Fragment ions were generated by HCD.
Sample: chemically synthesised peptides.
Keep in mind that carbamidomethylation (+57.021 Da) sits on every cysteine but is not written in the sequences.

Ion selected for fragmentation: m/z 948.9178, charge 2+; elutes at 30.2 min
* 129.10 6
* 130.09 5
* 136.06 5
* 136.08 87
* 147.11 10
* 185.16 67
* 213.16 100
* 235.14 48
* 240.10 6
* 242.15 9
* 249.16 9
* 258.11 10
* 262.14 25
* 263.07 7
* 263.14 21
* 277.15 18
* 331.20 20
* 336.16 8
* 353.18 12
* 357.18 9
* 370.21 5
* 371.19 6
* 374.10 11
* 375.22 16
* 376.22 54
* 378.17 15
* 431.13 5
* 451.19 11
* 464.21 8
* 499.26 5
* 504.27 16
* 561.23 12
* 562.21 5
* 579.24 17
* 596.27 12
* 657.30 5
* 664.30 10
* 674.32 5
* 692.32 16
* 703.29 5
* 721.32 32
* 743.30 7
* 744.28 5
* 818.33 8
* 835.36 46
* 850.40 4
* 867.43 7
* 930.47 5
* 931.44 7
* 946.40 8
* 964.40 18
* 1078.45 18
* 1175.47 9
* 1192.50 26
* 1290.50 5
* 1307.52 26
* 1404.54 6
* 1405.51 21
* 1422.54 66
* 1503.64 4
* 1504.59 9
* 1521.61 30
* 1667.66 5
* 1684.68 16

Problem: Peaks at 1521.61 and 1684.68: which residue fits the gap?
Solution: The step is 163.07; tyrosine (Y) has residue mass 163.06 and matches it.

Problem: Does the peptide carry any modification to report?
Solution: No, none to report.

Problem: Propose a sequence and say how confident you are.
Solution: VLYVDDNNENGCELDK (prob. 0.99)

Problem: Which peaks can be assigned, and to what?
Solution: b2 (213.16) | Y immonium (136.08) | a2 (185.16) | y12 (1422.54) | b3 (376.22) | YV-CO internal (235.14) | y7 (835.36) | y6 (721.32) | y13 (1521.61) | y11 (1307.52) | y10 (1192.50) | y2 (262.14) | YV internal (263.14) | y12-NH3 (1405.51) | y9 (1078.45) | y8 (964.40) | LY internal (277.15) | y14 (1684.68) | y3 (375.22) | YVD internal (378.17) | y5 (664.30) | y1 (147.11) | y10-NH3 (1175.47) | b13-H2O (1504.59) | LY-CO internal (249.16) | y7-NH3 (818.33) | y8-H2O (946.40) | y12-H2O (1404.54) | y1-H2O (129.10) | y14-NH3 (1667.66) | y11-NH3 (1290.50) | y1-NH3 (130.09)

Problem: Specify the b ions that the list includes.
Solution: b2 and b3.

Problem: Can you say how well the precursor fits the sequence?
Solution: Calc. m/z 948.9176, error +0.2 ppm.